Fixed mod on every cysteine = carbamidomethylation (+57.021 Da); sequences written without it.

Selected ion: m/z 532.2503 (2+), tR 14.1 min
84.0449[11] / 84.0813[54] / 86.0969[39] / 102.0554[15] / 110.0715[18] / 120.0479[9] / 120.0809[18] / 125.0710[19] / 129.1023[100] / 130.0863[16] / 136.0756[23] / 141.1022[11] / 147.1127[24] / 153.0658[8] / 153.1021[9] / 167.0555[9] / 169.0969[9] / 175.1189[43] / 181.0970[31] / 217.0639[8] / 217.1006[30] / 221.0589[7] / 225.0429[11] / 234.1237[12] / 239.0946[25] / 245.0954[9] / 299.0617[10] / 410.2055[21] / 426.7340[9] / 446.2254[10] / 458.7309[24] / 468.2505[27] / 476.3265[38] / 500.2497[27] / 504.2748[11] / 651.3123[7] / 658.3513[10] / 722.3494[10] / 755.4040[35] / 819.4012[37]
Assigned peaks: 175.1189: y1 +R; 504.2748: y4 +TLD; 651.3123: y5 +M[+15.9949]; 722.3494: y6 +A; 819.4012: y7 +P; 410.2055: y7^2; 458.7309: y8^2 +P; 245.0954: b2 +M[+15.9949]P; 658.3513: y6-CH4SO; 755.4040: y7-CH4SO; 426.7340: y8-CH4SO^2; 181.0970: b2-CH4SO; 120.0479: a1; 217.1006: a2; 500.2497: p-CH4SO^2; 86.0969: imm. L/I
Likeliest peptide: M[+15.9949]PPAM[+15.9949]TLDR
Certainty: 99%
Mods: oxidation on M1 and oxidation on M5
Elemental formula: C43H74N12O15S2
Bond coverage: 6 of 8
Neutral mass: 1062.486 Da
Residues the ladder does not order: T6-D8

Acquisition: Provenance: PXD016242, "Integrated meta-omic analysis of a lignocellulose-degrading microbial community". Conditions of this sample: organism: SEM1b microbial consortium (Ruminiclostridium thermocellum, Coprothermobacter proteolyticus, Methanothermobacter thermautotrophicus and others); material: cells from culture; medium: spruce cellulose medium; time: 23 h. The proteins were cleaved with trypsin. The fragmentation method was HCD, and the measurements were made on Q Exactive.